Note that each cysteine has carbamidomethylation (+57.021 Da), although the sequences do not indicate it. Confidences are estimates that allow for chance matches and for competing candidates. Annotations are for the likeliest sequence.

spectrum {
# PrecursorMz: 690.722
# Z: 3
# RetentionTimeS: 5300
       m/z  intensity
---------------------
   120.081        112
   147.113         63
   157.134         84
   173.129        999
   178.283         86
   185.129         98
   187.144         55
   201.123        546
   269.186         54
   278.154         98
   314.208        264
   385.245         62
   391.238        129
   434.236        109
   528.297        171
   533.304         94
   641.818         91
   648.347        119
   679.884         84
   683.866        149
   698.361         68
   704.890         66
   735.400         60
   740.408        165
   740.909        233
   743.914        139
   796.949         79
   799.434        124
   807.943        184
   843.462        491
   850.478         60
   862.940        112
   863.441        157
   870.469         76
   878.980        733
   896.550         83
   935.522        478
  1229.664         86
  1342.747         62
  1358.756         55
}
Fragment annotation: y1 +K 147.113, y2 +M 278.154, y3 +L 391.238, y4 +H 528.297, y7 +RLV 896.550, y11 1358.756, y11^2 679.884, y12^2 +Q 743.914, y13^2 +Q 807.943, y14^2 +A 843.462, y15^2 +A 878.980, y16^2 +L 935.522, b2 +SL 201.123, b3 +L 314.208, b4 +A 385.245, y12-NH3^2 735.400, y13-NH3^2 799.434, y15-NH3^2 870.469, a2 173.129, internal LA-CO 157.134, internal LA 185.129, Imm-F 120.081
Peptide: SLLAAQQTFVDRLVHLMK (confidence 99%)
Mods: none
Formula: C93H156N26O25S
Monoisotopic mass: 2069.1456 Da
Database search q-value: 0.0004
Protein's organism: Homo sapiens
Measured neutral mass: 2069.144 Da
Residues whose order the peaks leave open: S1-L2, T8-D11, R12-V14

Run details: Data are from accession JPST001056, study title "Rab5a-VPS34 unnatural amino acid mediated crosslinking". The sample under study is from Homo sapiens. Sample details: material: SDS-PAGE gel band of crosslinked product (~126 kDa); treatment: crosslinking with Rab5a(Q79L)-GTP carrying BrCO6K at position 84; crosslinking partner: VPS34 complex II. The proteins had been digested by trypsin. Instrument for these spectra: Orbitrap Fusion Lumos.